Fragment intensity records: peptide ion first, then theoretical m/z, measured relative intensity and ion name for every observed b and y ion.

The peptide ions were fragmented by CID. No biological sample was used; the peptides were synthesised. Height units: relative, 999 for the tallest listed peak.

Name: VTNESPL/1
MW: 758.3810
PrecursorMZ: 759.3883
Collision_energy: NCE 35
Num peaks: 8
229.155 40 y2
315.166 20 b3
316.187 60 y3
444.209 80 b4
445.229 10 y4
531.241 999 b5
559.272 30 y5
628.294 50 b6

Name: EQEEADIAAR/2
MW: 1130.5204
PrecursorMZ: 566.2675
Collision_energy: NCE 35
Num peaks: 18
175.119 100 y1
246.156 390 y2
258.108 40 b2
317.193 999 y3
387.151 20 b3
430.277 310 y4
437.717 80 y8^2+
501.746 10 y9^2+
516.194 10 b4
545.304 649 y5
587.231 10 b5
616.341 579 y6
702.258 10 b6
745.384 240 y7
815.342 40 b7
874.427 240 y8
886.379 20 b8
957.416 10 b9

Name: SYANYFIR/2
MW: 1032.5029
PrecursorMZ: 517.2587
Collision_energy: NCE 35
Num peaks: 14
175.119 70 y1
251.103 330 b2
288.203 90 y2
322.140 110 b3
392.211 40 y6^2+
435.271 280 y3
436.183 120 b4
473.743 40 y7^2+
598.335 170 y4
599.246 140 b5
712.378 280 y5
746.314 20 b6
783.415 999 y6
859.398 50 b7

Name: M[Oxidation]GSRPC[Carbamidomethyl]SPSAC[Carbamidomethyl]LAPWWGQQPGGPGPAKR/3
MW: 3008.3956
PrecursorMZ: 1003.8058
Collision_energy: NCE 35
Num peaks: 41
418.741 53 y9^2+
471.304 53 y4
524.221 26 b10^2+
528.325 26 y5
575.310 79 y12^2+
604.236 131 b11^2+
625.378 105 y6
660.778 79 b12^2+
668.349 184 y13^2+
682.399 79 y7
696.297 131 b13^2+
739.421 79 y8
744.823 53 b14^2+
761.389 53 y14^2+
792.313 105 b7
809.916 999 y15^2+
836.474 841 y9
837.863 579 b15^2+
845.434 184 y16^2+
889.365 53 b8
901.976 79 y17^2+
930.903 105 b16^2+
959.413 105 b17^2+
964.532 131 y10
976.398 263 b9
981.991 79 y18^2+
1047.435 105 b10
1087.472 105 b19^2+
1092.591 53 y11
1109.552 105 y21^2+
1149.612 447 y12
1153.068 26 y22^2+
1164.509 79 b21^2+
1193.020 53 b22^2+
1207.465 53 b11
1281.610 105 y24^2+
1320.549 210 b12
1335.692 158 y13
1391.586 605 b13
1521.771 53 y14
1618.824 342 y15

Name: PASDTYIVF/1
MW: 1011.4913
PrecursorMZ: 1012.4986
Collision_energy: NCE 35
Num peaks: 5
371.156 130 b4
472.204 30 b5
635.267 150 b6
748.351 420 b7
847.420 999 b8

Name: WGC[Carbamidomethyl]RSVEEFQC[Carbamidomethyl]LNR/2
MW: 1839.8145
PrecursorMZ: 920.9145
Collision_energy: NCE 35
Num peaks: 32
289.162 21 y2
402.246 42 y3
404.139 32 b3
483.727 21 y7^2+
502.716 32 b8^2+
548.248 53 y8^2+
560.240 126 b4
562.277 126 y4
576.251 21 b9^2+
597.782 21 y9^2+
640.280 53 b10^2+
647.272 32 b5
690.335 95 y5
719.349 74 y11^2+
720.295 53 b11^2+
746.340 84 b6
776.837 32 b12^2+
799.364 53 y12^2+
827.875 53 y13^2+
833.859 63 b13^2+
837.404 463 y6
875.383 999 b7
966.446 431 y7
1004.425 347 b8
1095.489 179 y8
1151.494 116 b9
1194.557 147 y9
1279.552 158 b10
1281.589 305 y10
1439.583 32 b11
1552.667 42 b12
1666.710 147 b13

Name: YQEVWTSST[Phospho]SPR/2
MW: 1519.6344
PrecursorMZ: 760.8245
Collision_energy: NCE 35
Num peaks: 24
272.172 120 y2
292.129 310 b2
357.645 50 y6^2+
359.204 170 y3
408.168 20 y7^2+
421.172 320 b3
501.208 50 y8^2+
520.240 420 b4
540.218 50 y4
550.742 20 y9^2+
615.264 40 y10^2+
627.250 180 y5
679.293 100 y11^2+
706.320 350 b5
714.282 350 y6
807.367 150 b6
815.329 639 y7
894.399 100 b7
981.431 30 b8
1001.409 999 y8
1100.477 300 y9
1162.445 20 b9
1229.520 270 y10
1249.477 30 b10

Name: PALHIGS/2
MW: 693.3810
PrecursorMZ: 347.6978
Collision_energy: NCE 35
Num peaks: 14
106.050 30 y1
163.071 150 y2
169.097 160 b2
210.124 30 b4^2+
266.666 290 b5^2+
276.155 210 y3
282.181 30 b3
295.176 959 b6^2+
413.214 50 y4
419.240 999 b4
526.298 360 y5
532.324 310 b5
589.346 50 b6
597.336 280 y6

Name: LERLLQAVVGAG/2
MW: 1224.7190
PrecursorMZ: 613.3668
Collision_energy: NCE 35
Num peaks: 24
204.098 30 y3
243.134 20 b2
303.166 110 y4
399.235 40 b3
402.235 30 y5
412.753 40 b7^2+
462.287 170 b8^2+
473.272 40 y6
492.303 40 y10^2+
511.821 270 b9^2+
512.319 180 b4
540.332 470 b10^2+
556.825 90 y11^2+
575.851 999 b11^2+
601.330 50 y7
625.403 60 b5
714.414 20 y8
753.462 80 b6
824.499 70 b7
827.499 20 y9
923.567 370 b8
983.600 10 y10
1022.636 220 b9
1079.657 90 b10